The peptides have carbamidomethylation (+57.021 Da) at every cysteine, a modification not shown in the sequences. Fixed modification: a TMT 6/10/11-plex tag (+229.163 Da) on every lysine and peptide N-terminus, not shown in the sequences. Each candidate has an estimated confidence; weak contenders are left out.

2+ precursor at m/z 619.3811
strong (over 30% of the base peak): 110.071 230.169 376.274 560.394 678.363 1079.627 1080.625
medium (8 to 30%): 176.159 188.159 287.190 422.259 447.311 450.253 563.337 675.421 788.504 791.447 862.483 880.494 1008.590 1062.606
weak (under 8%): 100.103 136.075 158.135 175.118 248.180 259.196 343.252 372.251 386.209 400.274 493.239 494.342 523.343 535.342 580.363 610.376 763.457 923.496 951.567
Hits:
1) GYLDIAK (0.99)
Mods: only the fixed ones
Calculated mass: 1236.7484 Da
Share of listed intensity explained: 62%
Bond coverage: 6 of 6
Protein match: Uncharacterized protein (NEMVEDRAFT_v1g56654, A7SCG1)
Residues: 84-90
Taxon: Nematostella vectensis
Neutral mass: 1236.748 Da
Order not fixed by the main ion series: none
Annotated peaks:
* 376.274 = y1
* 447.311 = y2
* 560.394 = y3
* 675.421 = y4
* 788.504 = y5
* 951.567 = y6
* 287.190 = b1
* 450.253 = b2
* 563.337 = b3
* 678.363 = b4
* 791.447 = b5
* 862.483 = b6
* 259.196 = a1
* 422.259 = a2
* 535.342 = a3
* 763.457 = a5
* 610.376 = prec-H2O^2
* 136.075 = imm. Y
* 230.169 = tag ion

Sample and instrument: The sample was sourced from Nematostella vectensis. The sample: material: decellularized mesoglea (extracellular matrix). Proteolysis was carried out with trypsin. MS used: Q Exactive.